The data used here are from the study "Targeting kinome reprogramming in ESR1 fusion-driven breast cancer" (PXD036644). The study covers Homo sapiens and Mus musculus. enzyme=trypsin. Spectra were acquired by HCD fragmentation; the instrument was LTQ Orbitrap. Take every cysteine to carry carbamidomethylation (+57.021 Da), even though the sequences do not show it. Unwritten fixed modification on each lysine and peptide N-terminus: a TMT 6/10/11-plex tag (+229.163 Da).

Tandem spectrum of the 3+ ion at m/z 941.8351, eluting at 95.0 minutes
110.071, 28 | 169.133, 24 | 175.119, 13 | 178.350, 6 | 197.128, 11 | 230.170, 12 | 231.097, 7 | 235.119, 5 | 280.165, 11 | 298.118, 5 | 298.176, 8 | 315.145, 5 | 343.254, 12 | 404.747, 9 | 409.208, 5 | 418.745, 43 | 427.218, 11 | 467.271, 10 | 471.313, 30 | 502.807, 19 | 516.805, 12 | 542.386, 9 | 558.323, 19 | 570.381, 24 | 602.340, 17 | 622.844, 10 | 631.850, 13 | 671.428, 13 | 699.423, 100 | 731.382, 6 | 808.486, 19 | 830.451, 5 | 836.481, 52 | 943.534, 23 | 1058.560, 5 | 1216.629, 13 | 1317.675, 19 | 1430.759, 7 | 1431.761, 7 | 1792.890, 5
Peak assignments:
b4: 699.423
b5: 836.481
b5²⁺: 418.745
b2: 471.313
imm H: 110.071
b3: 570.381
PV-CO internal: 169.133
y7: 943.534
a5: 808.486
y11: 1317.675
b8-H2O²⁺: 558.323
y4: 602.340
b9²⁺: 631.850
y1: 175.119
a4: 671.428
y10: 1216.629
tag ion: 230.170
b1: 343.254
b7²⁺: 516.805
PV internal: 197.128
PVT-H2O internal: 280.165
PVTE internal: 427.218
b9-H2O²⁺: 622.844
b6²⁺: 467.271
a3: 542.386
PVT internal: 298.176
TE internal: 231.097
y12 13C: 1431.761
y12: 1430.759
y5: 731.382
y6: 830.451
y8: 1058.560
HP internal: 235.119
WQ internal: 315.145
Candidate: LQVEHPVTEMITGTDLVEWQLR (prob. 99%)
Modifications: only the fixed ones
Molecular formula: C123[13C]4H204N31[15N]O38S
Theoretical neutral mass: 2822.4840 Da
Mass error: -0.2 ppm
Intensity explained: 93%
Bonds covered: 17 of 21
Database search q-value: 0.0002
Neutral mass: 2822.483 Da
Residues the ladder does not order: T8-E9, G13-T14, W19-L21